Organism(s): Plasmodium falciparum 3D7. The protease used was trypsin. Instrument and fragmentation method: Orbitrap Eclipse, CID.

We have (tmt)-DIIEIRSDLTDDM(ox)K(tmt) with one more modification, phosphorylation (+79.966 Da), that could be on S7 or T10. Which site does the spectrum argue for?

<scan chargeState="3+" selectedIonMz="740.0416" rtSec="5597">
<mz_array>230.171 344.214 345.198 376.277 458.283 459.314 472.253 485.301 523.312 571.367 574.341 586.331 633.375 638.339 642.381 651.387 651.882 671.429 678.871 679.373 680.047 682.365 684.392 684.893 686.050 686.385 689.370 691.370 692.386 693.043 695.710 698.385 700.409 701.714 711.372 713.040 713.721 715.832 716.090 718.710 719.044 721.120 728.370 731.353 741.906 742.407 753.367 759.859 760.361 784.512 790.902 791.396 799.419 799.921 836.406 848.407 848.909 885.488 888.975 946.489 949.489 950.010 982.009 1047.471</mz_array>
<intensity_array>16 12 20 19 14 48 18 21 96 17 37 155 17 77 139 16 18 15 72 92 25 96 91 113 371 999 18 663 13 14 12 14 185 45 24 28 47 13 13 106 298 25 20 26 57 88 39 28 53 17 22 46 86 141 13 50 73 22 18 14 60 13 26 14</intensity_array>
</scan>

With the modification on T10 there is a fit to b8^2 at 586.331 and y6 at 1047.471; with it on S7 there is not. The modification is placed on T10, which gives (tmt)-DIIEIRSDLT(ph)DDM(ox)K(tmt).

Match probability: 99%
Annotated peaks: {"376.277": "y1", "523.312": "y2", "638.339": "y3", "753.367": "y4", "1047.471": "y6", "759.859": "y10^2", "345.198": "b1", "458.283": "b2", "571.367": "b3", "700.409": "b4", "485.301": "b6^2", "586.331": "b8^2", "848.407": "b12^2", "459.314": "y2-64", "574.341": "y3-64", "689.370": "y4-64", "836.406": "y5-98", "949.489": "y6-98", "684.392": "b10-98^2", "741.906": "b11-98^2", "799.419": "b12-98^2", "718.710": "precursor-64^3", "472.253": "int(IRSD)", "230.171": "whole tag", "684.893": "b10-98^2+i", "742.407": "b11-98^2+i", "799.921": "b12-98^2+i", "848.909": "b12^2+i"}